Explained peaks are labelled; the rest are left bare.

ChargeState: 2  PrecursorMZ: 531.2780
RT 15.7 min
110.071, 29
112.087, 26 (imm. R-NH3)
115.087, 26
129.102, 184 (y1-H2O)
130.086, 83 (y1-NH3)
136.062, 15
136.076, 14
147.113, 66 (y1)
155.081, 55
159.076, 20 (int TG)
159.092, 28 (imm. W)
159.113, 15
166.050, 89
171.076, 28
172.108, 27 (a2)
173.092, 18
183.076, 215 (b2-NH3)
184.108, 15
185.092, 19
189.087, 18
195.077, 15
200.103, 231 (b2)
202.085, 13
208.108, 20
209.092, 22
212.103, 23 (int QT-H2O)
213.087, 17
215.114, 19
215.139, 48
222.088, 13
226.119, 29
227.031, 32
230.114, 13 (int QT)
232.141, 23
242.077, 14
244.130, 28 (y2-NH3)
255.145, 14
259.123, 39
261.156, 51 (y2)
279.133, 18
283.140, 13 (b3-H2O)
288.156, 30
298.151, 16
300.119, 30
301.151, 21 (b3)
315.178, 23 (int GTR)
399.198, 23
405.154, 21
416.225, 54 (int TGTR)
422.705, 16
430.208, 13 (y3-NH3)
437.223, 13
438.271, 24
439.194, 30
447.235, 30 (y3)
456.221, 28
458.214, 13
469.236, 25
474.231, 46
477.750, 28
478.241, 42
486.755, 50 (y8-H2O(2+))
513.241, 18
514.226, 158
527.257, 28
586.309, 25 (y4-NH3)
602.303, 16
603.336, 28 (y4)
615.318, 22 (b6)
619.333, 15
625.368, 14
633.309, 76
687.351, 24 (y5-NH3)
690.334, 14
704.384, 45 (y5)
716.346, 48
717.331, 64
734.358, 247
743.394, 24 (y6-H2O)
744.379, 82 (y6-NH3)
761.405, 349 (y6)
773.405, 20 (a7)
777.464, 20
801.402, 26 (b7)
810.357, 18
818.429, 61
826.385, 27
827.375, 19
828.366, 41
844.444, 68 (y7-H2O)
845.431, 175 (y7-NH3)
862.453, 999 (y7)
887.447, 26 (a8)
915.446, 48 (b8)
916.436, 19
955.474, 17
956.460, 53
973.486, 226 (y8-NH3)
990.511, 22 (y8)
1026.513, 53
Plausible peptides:
- AQTGTRWNK, almost certain, 99%
Modifications: none
Chemical formula: C45H72N16O14
Theoretical neutral mass: 1060.5414 Da
Mass error: +0.1 ppm
Bond coverage: 8 of 8
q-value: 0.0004

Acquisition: In terms of species, the sample is from Homo sapiens. Experimental condition: material: lung tumor tissue; clinical group: non-small cell lung carcinoma; extract: MHC class I immunoprecipitation (W6/32), eluted peptides. Digestion: none; peptides measured without protease treatment. MS instrument: orbitrap.